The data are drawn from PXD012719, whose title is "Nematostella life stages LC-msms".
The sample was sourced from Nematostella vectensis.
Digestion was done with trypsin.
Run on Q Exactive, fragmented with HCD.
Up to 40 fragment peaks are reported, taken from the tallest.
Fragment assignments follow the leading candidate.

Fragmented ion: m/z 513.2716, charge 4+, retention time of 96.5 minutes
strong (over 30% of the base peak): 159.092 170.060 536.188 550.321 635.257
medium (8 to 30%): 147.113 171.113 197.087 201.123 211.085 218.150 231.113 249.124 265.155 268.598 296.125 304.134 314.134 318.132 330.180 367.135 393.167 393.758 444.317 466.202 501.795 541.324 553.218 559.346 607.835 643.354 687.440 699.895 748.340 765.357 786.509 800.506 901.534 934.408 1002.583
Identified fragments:
- y1 +K, 147.113
- y2 +A, 218.150
- y4 +LL, 444.317
- y5 +D, 559.346
- y6 +K, 687.440
- y7 +V, 786.509
- y7^2+, 393.758
- y8 +D, 901.534
- y9 +T, 1002.583
- y9^2+, 501.795
- y10^2+ +P, 550.321
- y11^2+ +D, 607.835
- y12^2+ +A, 643.354
- y13^2+ +L, 699.895
- b5, 553.218
- y2-NH3, 201.123
- int. DPT-H2O, 296.125
- int. DPT, 314.134
- int. GGHD, 367.135
- imm. W, 159.092
Best candidate: WGGHDVLADPTDVKDLLAK (prob. 0.99)
Matched intensity: 50%
Bond coverage: 13 of 18
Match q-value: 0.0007
Observed mass: 2049.057 Da
Order not fixed by the main ion series: W1-D5